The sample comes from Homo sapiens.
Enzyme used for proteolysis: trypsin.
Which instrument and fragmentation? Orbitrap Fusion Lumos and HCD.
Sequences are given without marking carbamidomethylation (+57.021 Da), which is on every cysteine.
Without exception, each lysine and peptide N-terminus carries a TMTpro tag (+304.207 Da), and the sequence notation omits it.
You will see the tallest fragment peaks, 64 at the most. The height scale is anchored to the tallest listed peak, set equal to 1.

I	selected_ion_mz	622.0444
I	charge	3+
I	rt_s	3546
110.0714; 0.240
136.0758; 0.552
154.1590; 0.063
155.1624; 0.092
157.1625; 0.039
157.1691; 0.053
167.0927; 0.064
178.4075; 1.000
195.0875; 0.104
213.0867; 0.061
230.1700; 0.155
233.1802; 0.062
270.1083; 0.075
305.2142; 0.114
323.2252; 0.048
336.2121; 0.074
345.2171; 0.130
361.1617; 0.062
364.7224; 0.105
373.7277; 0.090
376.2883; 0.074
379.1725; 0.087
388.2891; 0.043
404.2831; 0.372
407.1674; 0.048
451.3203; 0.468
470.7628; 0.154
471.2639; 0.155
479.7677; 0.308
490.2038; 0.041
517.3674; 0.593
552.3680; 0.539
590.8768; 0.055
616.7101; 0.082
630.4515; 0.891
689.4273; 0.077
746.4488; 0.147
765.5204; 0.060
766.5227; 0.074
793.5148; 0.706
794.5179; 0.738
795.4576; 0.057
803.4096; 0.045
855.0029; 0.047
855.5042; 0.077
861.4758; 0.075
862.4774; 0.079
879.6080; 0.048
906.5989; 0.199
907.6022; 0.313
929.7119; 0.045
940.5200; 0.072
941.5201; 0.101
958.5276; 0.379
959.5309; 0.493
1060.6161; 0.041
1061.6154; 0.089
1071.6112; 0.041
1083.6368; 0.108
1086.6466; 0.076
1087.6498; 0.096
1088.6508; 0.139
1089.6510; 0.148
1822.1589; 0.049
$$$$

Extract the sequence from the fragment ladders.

The precursor ion at m/z 622.0444 carries charge 3+, so its neutral mass is 1863.111 Da.

y-ion series, C-terminus onward, starting at 19.018 (water plus a proton):
y1 451.3203: +432.3025 = K(+304.21)
y2 552.3680: +101.0477 = T
y3 689.4273: +137.0593 = H
y4 746.4488: +57.0215 = G
y5 861.4758: +115.0270 = D
y6 958.5276: +97.0518 = P
y7 1071.6112: +113.0836 = L/I
How far from the last y ion to MH+? 792.51 = a gap, not read here

From the N-terminus, the b series, with one proton (1.007) as its origin:
b1 404.2831: +403.2758 = V with the terminal +304.21
b2 517.3674: +113.0843 = L/I
b3 630.4515: +113.0841 = L/I
b4 793.5148: +163.0633 = Y
b5 906.5989: +113.0841 = L/I

The peptide assignment is VLIYIPDGHTK, for which the calculated mass is 1863.112 Da. The masses do not tell L from I, so that choice is not read from the ladders.

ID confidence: 99%
Explained peaks: 630.4515 (b3); 793.5148 (b4); 517.3674 (b2); 136.0758 (imm(Y)); 552.3680 (y2); 451.3203 (y1); 958.5276 (y6); 404.2831 (b1); 479.7677 (y6++); 110.0714 (imm(H)); 906.5989 (b5); 471.2639 (y6-H2O++ isotope); 470.7628 (y6-H2O++); 746.4488 (y4); 345.2171 (y3++); 305.2142 (tag ion); 364.7224 (y4-H2O++); 195.0875 (internal-GH); 373.7277 (y4++); 862.4774 (y5 isotope); 689.4273 (y3); 861.4758 (y5); 270.1083 (internal-PDG); 336.2121 (y3-H2O++); 376.2883 (a1); 940.5200 (y6-H2O); 167.0927 (internal-GH-CO); 213.0867 (internal-PD); 765.5204 (a4); 407.1674 (internal-PDGH); 1071.6112 (y7)